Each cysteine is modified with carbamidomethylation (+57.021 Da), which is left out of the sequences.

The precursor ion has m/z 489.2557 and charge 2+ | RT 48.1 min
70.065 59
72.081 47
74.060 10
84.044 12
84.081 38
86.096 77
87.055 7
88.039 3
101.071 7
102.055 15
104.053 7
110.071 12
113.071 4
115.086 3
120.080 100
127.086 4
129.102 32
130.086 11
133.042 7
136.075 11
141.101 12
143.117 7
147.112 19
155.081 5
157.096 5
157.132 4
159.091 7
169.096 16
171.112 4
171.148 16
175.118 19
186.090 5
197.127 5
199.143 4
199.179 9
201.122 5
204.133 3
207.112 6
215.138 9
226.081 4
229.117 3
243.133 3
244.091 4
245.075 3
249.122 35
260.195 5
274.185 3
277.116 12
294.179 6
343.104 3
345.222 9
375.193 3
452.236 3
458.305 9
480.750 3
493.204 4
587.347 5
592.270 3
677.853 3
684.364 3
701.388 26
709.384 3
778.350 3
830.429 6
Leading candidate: FENELAVR
Estimated probability: 99%
Chemical formula: C43H68N12O14; Error: -1.0 ppm; Explained intensity: 54%; Bonds covered: 7 of 7; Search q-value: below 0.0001; Species: Sparus aurata
Fragment annotation:
120.08 imm(F)
86.10 imm(L/I)
72.08 imm(V)
249.12 a2
701.39 y6
175.12 y1
102.06 imm(E)
84.04 imm(E-H2O)
277.12 b2
458.31 y4
345.22 y3
215.14 EL-CO internal
87.06 imm(N)
143.12 AV-CO internal
830.43 y7
294.18 y5(2+)
587.35 y5
171.11 AV internal
244.09 EN internal
226.08 EN-H2O internal
274.19 y2
684.36 y6-NH3
243.13 EL internal

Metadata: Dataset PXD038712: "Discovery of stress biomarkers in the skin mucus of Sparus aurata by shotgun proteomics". The sample under study is from Sparus aurata. Conditions of this sample: material: skin mucus; treatment: repeated net-handling. Proteolytic enzyme: trypsin. Measured on Q Exactive.